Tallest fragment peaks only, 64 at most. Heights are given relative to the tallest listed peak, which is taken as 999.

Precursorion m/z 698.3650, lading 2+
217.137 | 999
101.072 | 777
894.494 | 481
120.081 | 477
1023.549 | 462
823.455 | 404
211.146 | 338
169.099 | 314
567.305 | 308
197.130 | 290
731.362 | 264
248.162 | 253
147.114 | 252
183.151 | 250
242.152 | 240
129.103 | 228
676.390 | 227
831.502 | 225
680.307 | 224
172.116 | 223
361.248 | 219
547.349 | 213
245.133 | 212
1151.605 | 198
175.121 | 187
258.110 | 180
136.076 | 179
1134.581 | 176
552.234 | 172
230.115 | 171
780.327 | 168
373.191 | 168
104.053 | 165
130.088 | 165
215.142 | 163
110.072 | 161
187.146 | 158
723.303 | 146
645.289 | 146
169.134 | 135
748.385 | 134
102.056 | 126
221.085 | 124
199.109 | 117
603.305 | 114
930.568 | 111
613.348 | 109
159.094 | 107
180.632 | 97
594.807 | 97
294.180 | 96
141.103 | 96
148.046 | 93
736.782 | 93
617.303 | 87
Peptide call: MLQEAFESVITK
Estimated probability: 0.99
Lower-ranked matches: -
Modified residues: none; Bond coverage: 9 of 11; Source protein: Protein SOV1, mitochondrial (SOV1, Q04748); Position in protein: 474-485; Residues the ladder does not order: M1-L2, S8-V9
Fragment assignments: 147.114 y1+ +K, 248.162 y2+ +T, 361.248 y3+ +I, 547.349 y5+ +SV, 676.390 y6+ +E, 823.455 y7+ +F, 894.494 y8+ +A, 1023.549 y9+ +E, 1151.605 y10+ +Q, 245.133 b2+ +ML, 373.191 b3+ +Q, 129.103 y1-H2O+, 130.088 y1-NH3+, 1134.581 y10-NH3+, 567.305 y10-H2O++, 217.137 a2+, 187.146 int. IT-CO, 197.130 int. IT-H2O, 215.142 int. IT, 230.115 int. QE-CO, 242.152 int. LQ, 258.110 int. QE, 101.072 imm Q, 102.056 imm E, 104.053 imm M, 120.081 imm F

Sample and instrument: This sample is of Saccharomyces cerevisiae origin. Proteolytic enzyme: trypsin. Ion dissociation was performed by HCD.